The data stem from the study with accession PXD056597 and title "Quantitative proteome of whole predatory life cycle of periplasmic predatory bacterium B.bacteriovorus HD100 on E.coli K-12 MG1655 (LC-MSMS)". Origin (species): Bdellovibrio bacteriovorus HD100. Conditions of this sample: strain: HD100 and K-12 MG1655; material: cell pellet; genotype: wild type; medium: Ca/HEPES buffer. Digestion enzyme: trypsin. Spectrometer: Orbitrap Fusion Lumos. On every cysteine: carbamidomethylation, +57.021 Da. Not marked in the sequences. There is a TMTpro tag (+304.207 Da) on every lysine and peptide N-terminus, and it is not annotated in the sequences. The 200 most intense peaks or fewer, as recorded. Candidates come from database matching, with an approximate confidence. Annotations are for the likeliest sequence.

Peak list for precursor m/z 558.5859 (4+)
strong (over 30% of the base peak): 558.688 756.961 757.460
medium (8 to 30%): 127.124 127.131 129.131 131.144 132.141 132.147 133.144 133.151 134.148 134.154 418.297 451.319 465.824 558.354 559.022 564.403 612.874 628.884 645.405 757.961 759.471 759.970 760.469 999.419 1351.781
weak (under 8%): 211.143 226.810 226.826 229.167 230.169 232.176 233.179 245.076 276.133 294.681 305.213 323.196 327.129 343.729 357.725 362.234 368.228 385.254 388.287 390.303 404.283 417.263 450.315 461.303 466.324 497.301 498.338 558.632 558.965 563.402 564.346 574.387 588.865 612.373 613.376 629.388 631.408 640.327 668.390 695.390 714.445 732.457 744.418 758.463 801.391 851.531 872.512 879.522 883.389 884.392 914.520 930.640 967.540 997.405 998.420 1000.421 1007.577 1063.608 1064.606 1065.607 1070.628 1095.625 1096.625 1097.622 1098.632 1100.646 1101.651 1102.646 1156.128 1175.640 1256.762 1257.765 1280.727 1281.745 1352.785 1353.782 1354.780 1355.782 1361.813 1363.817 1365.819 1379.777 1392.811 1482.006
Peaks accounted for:
y1 +K 451.319
y3 +DE 695.390
y4(2+) +K 564.346
y5(2+) +P 612.874
y11(2+) 914.520
b1 +V 404.283
b2 +G 461.303
b3 +I 574.387
b4 +G 631.408
b5 +T 732.457
b6 +F 879.522
b7 +Q 1007.577
y6-NH3(2+) 668.390
b5-H2O 714.445
b9-H2O(2+) 759.970
a6 851.531
tag ion 305.213
reporter 127.124
reporter 127.131
reporter 129.131
reporter 131.144
reporter 132.141
reporter 132.147
reporter 133.144
reporter 133.151
reporter 134.148
reporter 134.154
y5(2+) isotope 613.376
b9-H2O(2+) isotope 760.469
Peptide: VGIGTFQPKDEK
Certainty: 99%
Molecular formula: C83[13C]21H170N18[15N]6O28
Share of listed intensity explained: 36%
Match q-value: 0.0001
Protein match: Serine protein kinase (prkA, Q6MR70)
Taxon: Bdellovibrio bacteriovorus
Measured neutral mass: 2230.314 Da